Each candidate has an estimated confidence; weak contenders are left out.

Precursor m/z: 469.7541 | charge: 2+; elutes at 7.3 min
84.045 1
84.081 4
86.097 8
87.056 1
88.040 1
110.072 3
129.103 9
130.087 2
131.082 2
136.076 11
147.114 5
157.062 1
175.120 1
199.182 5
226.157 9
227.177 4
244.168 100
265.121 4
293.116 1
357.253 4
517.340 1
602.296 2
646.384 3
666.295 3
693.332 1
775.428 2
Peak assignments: 147.114 is y1 +K; 517.340 is y4 +LKE; 646.384 is y5 +E; 775.428 is y6 +E; 293.116 is b2 +YE; 129.103 is y1-18; 130.087 is y1-17; 265.121 is a2; 84.045 is imm(E-18); 84.081 is imm(K-17); 86.097 is imm(L/I); 136.076 is imm(Y)
Best hit: YEELKEK
Est. probability: 80%
Runners-up: none

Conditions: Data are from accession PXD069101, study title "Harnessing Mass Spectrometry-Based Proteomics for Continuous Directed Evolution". Sample origin: Saccharomyces cerevisiae. Conditions of this sample: method: nano C18 LC, Orbitrap Fusion DDA, label-free. Proteolytic enzyme: trypsin. The technique used to fragment the peptides was HCD.